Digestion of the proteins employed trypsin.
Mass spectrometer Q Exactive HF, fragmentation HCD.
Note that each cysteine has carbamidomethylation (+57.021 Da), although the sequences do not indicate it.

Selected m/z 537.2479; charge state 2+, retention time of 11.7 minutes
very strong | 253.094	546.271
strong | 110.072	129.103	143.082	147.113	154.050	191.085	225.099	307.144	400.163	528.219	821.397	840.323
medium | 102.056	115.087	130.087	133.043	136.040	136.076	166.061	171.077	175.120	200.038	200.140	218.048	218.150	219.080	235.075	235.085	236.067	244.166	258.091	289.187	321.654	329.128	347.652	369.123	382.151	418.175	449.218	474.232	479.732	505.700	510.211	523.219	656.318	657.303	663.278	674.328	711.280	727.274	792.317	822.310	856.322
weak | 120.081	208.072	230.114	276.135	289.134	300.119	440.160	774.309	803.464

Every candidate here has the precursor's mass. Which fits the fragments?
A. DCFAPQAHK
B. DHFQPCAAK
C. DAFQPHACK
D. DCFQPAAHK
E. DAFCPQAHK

Choice B, DHFQPCAAK. Matched b and y ion counts: 2 for A, 11 for B, 3 for C, 2 for D and 2 for E.

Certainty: confident, 99%
Fragment matches:
imm H	110.072
AA-CO internal	115.087
imm F	120.081
y1-H2O	129.103
y1-NH3	130.087
imm C(cam)	133.043
AA internal	143.082
y1	147.113
y2-H2O	200.140
y2	218.150
a2	225.099
b2-H2O	235.085
b2	253.094
PC internal	258.091
FQ internal	276.135
y3	289.187
PCA internal	329.128
b3-H2O	382.151
b3	400.163
y4	449.218
y8++	479.732
b4-H2O	510.211
b4	528.219
y5	546.271
y6-NH3	657.303
y6	674.328
y7	821.397